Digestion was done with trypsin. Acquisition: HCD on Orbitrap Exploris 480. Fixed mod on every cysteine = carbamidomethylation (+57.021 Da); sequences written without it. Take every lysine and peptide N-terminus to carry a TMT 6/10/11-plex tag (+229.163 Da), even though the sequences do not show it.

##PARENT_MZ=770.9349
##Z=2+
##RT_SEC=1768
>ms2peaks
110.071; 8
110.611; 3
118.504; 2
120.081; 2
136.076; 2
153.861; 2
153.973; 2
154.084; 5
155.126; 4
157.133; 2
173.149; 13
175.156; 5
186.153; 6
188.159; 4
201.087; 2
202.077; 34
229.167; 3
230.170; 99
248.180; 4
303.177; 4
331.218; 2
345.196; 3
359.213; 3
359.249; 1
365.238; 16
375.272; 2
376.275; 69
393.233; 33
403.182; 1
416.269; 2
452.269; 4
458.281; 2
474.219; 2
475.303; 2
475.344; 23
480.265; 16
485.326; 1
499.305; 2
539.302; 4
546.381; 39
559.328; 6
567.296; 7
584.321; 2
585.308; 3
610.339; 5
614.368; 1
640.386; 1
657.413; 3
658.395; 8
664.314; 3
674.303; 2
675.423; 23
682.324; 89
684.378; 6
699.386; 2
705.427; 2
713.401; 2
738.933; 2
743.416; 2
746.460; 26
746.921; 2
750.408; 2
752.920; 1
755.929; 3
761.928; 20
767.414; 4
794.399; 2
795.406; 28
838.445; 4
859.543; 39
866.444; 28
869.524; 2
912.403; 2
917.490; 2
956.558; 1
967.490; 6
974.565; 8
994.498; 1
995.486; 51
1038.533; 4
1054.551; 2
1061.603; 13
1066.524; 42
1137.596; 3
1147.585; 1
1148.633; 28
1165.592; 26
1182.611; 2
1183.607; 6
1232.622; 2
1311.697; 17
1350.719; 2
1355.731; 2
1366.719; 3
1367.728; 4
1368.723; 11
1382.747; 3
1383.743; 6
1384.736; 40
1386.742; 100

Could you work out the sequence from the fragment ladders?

A precursor at m/z 770.9349 with charge 2+ means a neutral mass of 1539.855 Da.

Here is the y series, read from the C-terminus and starting from water plus a proton (19.018):
y1 376.275: +357.257 = K(+229.16)
y2 475.344: +99.069 = V
y3 546.381: +71.037 = A
y4 675.423: +129.042 = E
y5 746.460: +71.037 = A
y6 859.543: +113.083 = L/I
y7 974.565: +115.022 = D
y8 1061.603: +87.038 = S
y9 1148.633: +87.030 = S
From the final y ion to the whole peptide (MH+): 392.23 = Y with the terminal +229.16

For the b series, read from the N-terminus and start from a proton (1.007):
b1 393.233: +392.226 = Y with the terminal +229.16
b2 480.265: +87.032 = S
b3 567.296: +87.031 = S
b4 682.324: +115.028 = D
b5 795.406: +113.082 = L/I
b6 866.444: +71.038 = A
b7 995.486: +129.042 = E
b8 1066.524: +71.038 = A
b9 1165.592: +99.068 = V
(MH+ - H2O) less the final b ion: 357.26 = K(+229.16)

Assigned peptide YSSDLAEAVK, theoretical mass 1539.855 Da. The masses do not tell L from I, so that choice is not read from the ladders.

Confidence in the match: 0.99
Peak assignments: 230.170 -> intact tag, 682.324 -> b4, 376.275 -> y1, 995.486 -> b7, 1066.524 -> b8, 859.543 -> y6, 546.381 -> y3, 393.233 -> b1, 1148.633 -> y9, 795.406 -> b5, 866.444 -> b6, 1165.592 -> b9, 746.460 -> y5, 475.344 -> y2, 675.423 -> y4, 761.928 -> precursor-18^2+, 365.238 -> a1, 480.265 -> b2, 1061.603 -> y8, 974.565 -> y7, 658.395 -> y4-17, 567.296 -> b3, 967.490 -> a7, 452.269 -> a2, 1038.533 -> a8, 767.414 -> a5, 539.302 -> a3, 838.445 -> a6, 657.413 -> y4-18, 1137.596 -> a9, 664.314 -> b4-18, 136.076 -> imm Y, 201.087 -> internal AE, 956.558 -> y7-18, 1147.585 -> b9-18, 359.249 -> y1-17, 403.182 -> internal SSDL